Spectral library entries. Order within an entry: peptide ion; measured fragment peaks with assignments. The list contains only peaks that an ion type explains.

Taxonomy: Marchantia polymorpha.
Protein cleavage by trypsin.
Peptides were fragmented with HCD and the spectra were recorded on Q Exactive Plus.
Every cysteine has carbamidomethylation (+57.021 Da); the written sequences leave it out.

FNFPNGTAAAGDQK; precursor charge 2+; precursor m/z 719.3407
mz:101.071 abundance:33 label:imm(Q)
mz:120.081 abundance:573 label:imm(F)
mz:129.102 abundance:255 label:y1-H2O
mz:130.087 abundance:56 label:y1-NH3
mz:147.112 abundance:96 label:y1
mz:173.091 abundance:39 label:internal TA
mz:212.102 abundance:71 label:internal PN
mz:217.134 abundance:37 label:internal FP-CO
mz:234.123 abundance:133 label:a2
mz:245.091 abundance:118 label:b2-NH3
mz:245.129 abundance:63 label:internal FP
mz:257.159 abundance:38 label:y2-H2O
mz:258.145 abundance:64 label:y2-NH3
mz:262.118 abundance:1000 label:b2
mz:275.171 abundance:99 label:y2
mz:390.197 abundance:43 label:y3
mz:409.184 abundance:127 label:b3
mz:447.218 abundance:56 label:y4
mz:506.244 abundance:58 label:b4
mz:515.251 abundance:213 label:y11^2+
mz:518.255 abundance:116 label:y5
mz:579.783 abundance:51 label:y12-H2O^2+
mz:588.787 abundance:201 label:y12^2+
mz:660.326 abundance:91 label:y7
mz:761.381 abundance:48 label:y8
mz:818.397 abundance:155 label:y9
mz:932.432 abundance:142 label:y10
mz:1011.479 abundance:48 label:y11-H2O
mz:1012.466 abundance:73 label:y11-NH3
mz:1029.495 abundance:744 label:y11
mz:1030.485 abundance:156 label:b11-H2O
Certainty: 99%

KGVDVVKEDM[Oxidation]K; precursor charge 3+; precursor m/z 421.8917
mz:102.055 abundance:37 label:imm(E)
mz:129.102 abundance:1000 label:y1-H2O
mz:130.086 abundance:184 label:y1-NH3
mz:147.113 abundance:200 label:y1
mz:169.096 abundance:45 label:b2-NH3
mz:186.123 abundance:35 label:b2
mz:230.150 abundance:161 label:y2-CH4SO
mz:268.164 abundance:36 label:b3-NH3
mz:272.124 abundance:114 label:internal GVD
mz:294.147 abundance:215 label:y2
mz:333.659 abundance:39 label:y5^2+
mz:373.169 abundance:46 label:internal KED
mz:383.192 abundance:177 label:y6^2+
mz:400.217 abundance:97 label:b4
mz:416.215 abundance:185 label:precursor-NH3^3+
mz:432.728 abundance:43 label:y7^2+
mz:474.219 abundance:62 label:y4-CH4SO
mz:477.250 abundance:92 label:b9-NH3^2+
mz:482.260 abundance:104 label:b5-NH3
mz:485.762 abundance:75 label:b9^2+
mz:490.242 abundance:40 label:y8^2+
mz:499.287 abundance:104 label:b5
mz:536.288 abundance:96 label:y10-CH4SO^2+
mz:538.216 abundance:100 label:y4
mz:568.286 abundance:136 label:y10^2+
mz:581.324 abundance:44 label:b6-NH3
mz:602.314 abundance:76 label:y5-CH4SO
mz:666.311 abundance:119 label:y5
mz:701.378 abundance:38 label:y6-CH4SO
mz:765.377 abundance:44 label:y6
Certainty: 99%